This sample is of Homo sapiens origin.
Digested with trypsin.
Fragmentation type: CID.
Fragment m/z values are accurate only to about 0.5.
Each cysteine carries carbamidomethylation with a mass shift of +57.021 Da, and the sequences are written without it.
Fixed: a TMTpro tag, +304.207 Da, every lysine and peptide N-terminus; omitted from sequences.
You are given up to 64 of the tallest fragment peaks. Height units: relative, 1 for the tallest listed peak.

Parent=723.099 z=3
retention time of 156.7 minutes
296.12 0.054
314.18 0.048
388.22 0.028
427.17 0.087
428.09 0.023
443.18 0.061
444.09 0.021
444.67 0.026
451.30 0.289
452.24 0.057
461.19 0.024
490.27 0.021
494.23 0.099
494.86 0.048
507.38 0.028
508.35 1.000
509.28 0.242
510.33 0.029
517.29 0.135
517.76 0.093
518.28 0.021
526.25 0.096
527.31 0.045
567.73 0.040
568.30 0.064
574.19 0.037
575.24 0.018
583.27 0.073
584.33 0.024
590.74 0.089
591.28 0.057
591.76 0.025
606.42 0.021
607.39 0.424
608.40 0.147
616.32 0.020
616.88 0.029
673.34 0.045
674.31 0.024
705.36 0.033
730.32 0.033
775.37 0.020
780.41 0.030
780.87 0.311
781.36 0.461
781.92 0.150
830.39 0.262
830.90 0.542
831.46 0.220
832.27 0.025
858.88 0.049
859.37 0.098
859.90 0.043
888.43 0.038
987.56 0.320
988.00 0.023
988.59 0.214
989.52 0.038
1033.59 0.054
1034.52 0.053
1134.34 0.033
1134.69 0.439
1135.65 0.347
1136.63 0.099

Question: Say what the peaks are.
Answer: 451.30: y1+ +K, 508.35: y2+ +G, 607.39: y3+ +V, 1033.59: y7+, 517.29: y7++, 590.74: y8++ +F, 775.37: b4+, 888.43: b5+ +L, 987.56: b6+ +V, 494.23: b6++, 1134.69: b7+ +F, 781.36: b11++, 830.90: b12++ +V, 859.37: b13++ +G, 490.27: y2-H2O+, 452.24: y1+ isotope, 509.28: y2+ isotope, 608.40: y3+ isotope, 1135.65: b7+ isotope

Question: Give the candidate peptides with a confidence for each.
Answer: {"ILEDLVFPSEIVGK": "99%"}

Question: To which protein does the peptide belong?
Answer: Small ribosomal subunit protein eS7 (RPS7, P62081), residues 129 to 142.

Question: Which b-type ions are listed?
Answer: b4, b5, b6, b7, b11, b12 and b13.

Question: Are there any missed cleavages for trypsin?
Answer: Count: 0.